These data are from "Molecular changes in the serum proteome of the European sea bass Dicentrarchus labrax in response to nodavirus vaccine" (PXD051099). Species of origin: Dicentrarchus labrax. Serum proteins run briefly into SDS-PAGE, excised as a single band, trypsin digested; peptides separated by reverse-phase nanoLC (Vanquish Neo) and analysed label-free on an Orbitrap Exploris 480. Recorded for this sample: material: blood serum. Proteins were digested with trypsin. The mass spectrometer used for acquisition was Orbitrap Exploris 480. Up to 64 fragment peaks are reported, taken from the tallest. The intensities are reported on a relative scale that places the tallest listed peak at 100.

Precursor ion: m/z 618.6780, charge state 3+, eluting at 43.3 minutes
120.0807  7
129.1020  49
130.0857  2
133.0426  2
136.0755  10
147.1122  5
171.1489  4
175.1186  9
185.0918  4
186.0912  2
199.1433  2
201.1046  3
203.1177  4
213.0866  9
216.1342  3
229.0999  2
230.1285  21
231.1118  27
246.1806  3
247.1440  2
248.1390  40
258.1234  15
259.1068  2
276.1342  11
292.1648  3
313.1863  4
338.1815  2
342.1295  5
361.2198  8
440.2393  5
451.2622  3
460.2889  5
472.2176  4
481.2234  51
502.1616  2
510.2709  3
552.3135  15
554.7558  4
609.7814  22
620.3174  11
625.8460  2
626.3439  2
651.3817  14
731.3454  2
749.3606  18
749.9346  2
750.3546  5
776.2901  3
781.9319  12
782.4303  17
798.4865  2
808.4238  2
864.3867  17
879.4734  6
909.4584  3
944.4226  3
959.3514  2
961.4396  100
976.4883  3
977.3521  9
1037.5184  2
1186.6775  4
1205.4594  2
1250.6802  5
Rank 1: YKPSKPIM[+15.9949]YALSNVVK
Conf.: 0.90
PTMs: oxidation on M8
Precursor error: +0.0 ppm
Explained intensity: 20%
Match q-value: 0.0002
Order taken from the database: Y1-K2, P3-K5, P6-V14
Peak labels:
120.0807  7 = ?
129.1020  49 = y(1)-H2O
130.0857  2 = y(1)-NH3
133.0426  2 = ?
136.0755  10 = immonium Y
147.1122  5 = y(1)
171.1489  4 = ?
175.1186  9 = ?
185.0918  4 = ?
186.0912  2 = ?
199.1433  2 = ?
201.1046  3 = ?
203.1177  4 = ?
213.0866  9 = ?
216.1342  3 = ?
229.0999  2 = ?
230.1285  21 = ?
231.1118  27 = ?
246.1806  3 = y(2)
247.1440  2 = ?
248.1390  40 = ?
258.1234  15 = ?
259.1068  2 = ?
276.1342  11 = ?
292.1648  3 = b(2)
313.1863  4 = ?
338.1815  2 = ?
342.1295  5 = ?
361.2198  8 = a(3)
440.2393  5 = ?
451.2622  3 = ?
460.2889  5 = ?
472.2176  4 = ?
481.2234  51 = ?
502.1616  2 = ?
510.2709  3 = ?
552.3135  15 = ?
554.7558  4 = ?
609.7814  22 = ?
620.3174  11 = ?
625.8460  2 = y(11)^2
626.3439  2 = y(11)^2 isotope
651.3817  14 = ?
731.3454  2 = ?
749.3606  18 = ?
749.9346  2 = y(14)-CH4SO^2
750.3546  5 = ?
776.2901  3 = ?
781.9319  12 = y(14)^2
782.4303  17 = y(14)^2 isotope
798.4865  2 = ?
808.4238  2 = ?
864.3867  17 = ?
879.4734  6 = ?
909.4584  3 = ?
944.4226  3 = ?
959.3514  2 = ?
961.4396  100 = ?
976.4883  3 = ?
977.3521  9 = ?
1037.5184  2 = ?
1186.6775  4 = y(11)-CH4SO
1205.4594  2 = ?
1250.6802  5 = y(11)
Apparently also in the isolation window: QFPDEC[+57.0215]VSVR (2+, m/z 618.79): y(1) at 175.1186, b(2) at 276.1342, y(4) at 460.2889, y(5) at 620.3174, y(6) at 749.3606, y(7) at 864.3867, y(8) at 961.4396